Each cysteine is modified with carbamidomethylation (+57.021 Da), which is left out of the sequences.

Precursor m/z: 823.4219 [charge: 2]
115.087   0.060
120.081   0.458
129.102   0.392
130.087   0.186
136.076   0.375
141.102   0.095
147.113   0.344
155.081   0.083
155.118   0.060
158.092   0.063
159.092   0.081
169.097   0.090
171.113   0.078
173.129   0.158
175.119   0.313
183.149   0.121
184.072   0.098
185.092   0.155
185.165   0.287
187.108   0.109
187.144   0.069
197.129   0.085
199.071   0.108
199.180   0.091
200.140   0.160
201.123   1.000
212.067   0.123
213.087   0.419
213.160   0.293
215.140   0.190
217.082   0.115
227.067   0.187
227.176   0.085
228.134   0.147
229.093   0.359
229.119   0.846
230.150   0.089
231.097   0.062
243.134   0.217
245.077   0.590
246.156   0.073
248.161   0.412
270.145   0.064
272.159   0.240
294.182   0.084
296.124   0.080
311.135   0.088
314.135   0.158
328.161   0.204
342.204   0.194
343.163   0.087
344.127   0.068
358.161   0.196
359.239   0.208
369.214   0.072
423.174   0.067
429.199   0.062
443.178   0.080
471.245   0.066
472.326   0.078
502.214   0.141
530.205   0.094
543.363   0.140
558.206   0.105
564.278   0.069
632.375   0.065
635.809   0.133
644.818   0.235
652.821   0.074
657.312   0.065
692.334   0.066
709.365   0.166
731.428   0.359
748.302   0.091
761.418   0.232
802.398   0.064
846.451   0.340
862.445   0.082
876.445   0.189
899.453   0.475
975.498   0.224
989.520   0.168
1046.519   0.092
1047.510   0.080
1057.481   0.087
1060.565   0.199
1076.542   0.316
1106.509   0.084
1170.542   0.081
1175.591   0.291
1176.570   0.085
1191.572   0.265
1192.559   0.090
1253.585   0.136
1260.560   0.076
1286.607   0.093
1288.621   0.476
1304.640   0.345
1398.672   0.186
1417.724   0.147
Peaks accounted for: a2 = 201.123; b2 = 229.119; y2 = 248.161; y1-H2O = 129.102; y11 = 1304.640; y1 = 147.113; y10 = 1175.591; y6 = 761.418; y9 = 1060.565; b3 = 342.204; y7 = 876.445; y1-NH3 = 130.087; b12 = 1398.672; y8 = 989.520; y12^2+ = 709.365; y12 = 1417.724; y2-H2O = 230.150; y11^2+ = 652.821; b4 = 471.245; b6 = 657.312; y5 = 632.375; int IEDA = 429.199
Assignment: DIIEDAIDERLDTK
Confidence: near certain
Other candidates: none found
Modifications: none
Elemental formula: C69H116N18O28
Precursor mass error: +5.2 ppm
Matched intensity: 32%
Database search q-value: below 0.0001
Organism: Caenorhabditis elegans
Precursor neutral mass: 1644.829 Da
Order not fixed by the main ion series: D1-I2, R10-D12
Likely interfering peptide: EDLPDTEDGMAILAR (2+, m/z 823.39): y1 = 175.119; b2 = 245.077; y2 = 246.156; b3 = 358.161; y3 = 359.239; y4 = 472.326; y5 = 543.363; y7 = 731.428; y8 = 846.451; y9 = 975.498; y10 = 1076.542; y11 = 1191.572; y12 = 1288.621

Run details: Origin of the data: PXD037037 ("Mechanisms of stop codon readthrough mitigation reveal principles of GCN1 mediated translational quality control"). The study covers Caenorhabditis elegans and Homo sapiens. Cleavage enzyme: trypsin. For these measurements the instrument was Q Exactive HF and fragmentation was done by HCD.